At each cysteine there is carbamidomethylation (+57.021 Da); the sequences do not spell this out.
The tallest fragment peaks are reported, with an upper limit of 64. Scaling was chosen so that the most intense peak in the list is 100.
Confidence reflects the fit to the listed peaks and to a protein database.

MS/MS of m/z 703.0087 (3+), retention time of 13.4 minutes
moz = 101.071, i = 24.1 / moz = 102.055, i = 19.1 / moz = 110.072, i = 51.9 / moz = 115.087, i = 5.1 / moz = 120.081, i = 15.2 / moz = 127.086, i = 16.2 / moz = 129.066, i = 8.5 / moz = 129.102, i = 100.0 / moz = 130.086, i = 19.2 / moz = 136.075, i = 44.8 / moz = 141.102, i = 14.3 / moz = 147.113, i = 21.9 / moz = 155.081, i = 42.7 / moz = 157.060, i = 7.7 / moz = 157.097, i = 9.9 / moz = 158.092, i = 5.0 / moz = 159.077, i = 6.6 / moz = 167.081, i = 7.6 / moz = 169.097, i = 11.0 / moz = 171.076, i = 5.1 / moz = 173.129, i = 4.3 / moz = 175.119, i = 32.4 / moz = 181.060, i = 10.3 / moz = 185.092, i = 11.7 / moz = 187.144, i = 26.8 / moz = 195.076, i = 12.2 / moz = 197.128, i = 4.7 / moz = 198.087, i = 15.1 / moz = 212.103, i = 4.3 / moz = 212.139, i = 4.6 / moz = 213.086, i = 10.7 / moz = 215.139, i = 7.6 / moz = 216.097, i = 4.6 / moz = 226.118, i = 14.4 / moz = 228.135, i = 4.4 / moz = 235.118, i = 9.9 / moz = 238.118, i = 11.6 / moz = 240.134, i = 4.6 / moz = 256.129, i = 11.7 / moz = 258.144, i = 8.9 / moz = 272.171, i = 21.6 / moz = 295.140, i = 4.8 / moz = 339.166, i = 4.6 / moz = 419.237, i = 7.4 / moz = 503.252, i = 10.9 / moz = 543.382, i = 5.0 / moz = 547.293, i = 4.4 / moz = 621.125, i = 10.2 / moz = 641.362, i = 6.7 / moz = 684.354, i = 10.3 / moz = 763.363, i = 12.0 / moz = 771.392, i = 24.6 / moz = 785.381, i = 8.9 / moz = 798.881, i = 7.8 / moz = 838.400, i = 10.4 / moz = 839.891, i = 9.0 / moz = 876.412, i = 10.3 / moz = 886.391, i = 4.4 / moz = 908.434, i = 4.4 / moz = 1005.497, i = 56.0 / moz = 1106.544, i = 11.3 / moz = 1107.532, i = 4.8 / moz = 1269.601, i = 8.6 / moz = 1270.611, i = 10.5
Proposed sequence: PGTTGPAGAQYTPHSHQFPR, 99%
Mods: none
Bond coverage: 14 of 19
Neutral mass: 2106.004 Da
Stretches of unproven order: P1-G2, T4-P6, G8-Q10
Fragment annotation: Q immonium = 101.07, H immonium = 110.07, F immonium = 120.08, a2 = 127.09, AG internal = 129.07, Y immonium = 136.08, PA-CO internal = 141.10, b2 = 155.08, y1-NH3 = 158.09, GT internal = 159.08, PA internal = 169.10, y1 = 175.12, GPA internal = 226.12, a3 = 228.14, PH internal = 235.12, b3-H2O = 238.12, b3 = 256.13, y2 = 272.17, b4-H2O = 339.17, y3 = 419.24, y8 2+ = 503.25, y4 = 547.29, y5 = 684.35, y13 2+ = 763.36, y6 = 771.39, y14 2+ = 798.88, b10 = 838.40, y7 = 908.43, y8 = 1005.50, y9 = 1106.54, y10 = 1269.60, y10 isotope = 1270.61

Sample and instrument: The sample derives from Homo sapiens. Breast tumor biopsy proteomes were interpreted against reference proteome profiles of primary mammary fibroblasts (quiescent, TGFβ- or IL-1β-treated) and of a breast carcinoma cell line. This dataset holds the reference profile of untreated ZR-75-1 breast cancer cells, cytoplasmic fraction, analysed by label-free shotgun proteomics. Sample details: strain: ZR-75-1; material: cultured breast cancer cells; health: breast carcinoma cell line; method: label-free LC-MS/MS, Q Exactive. Protease: trypsin. Ion dissociation was performed by HCD.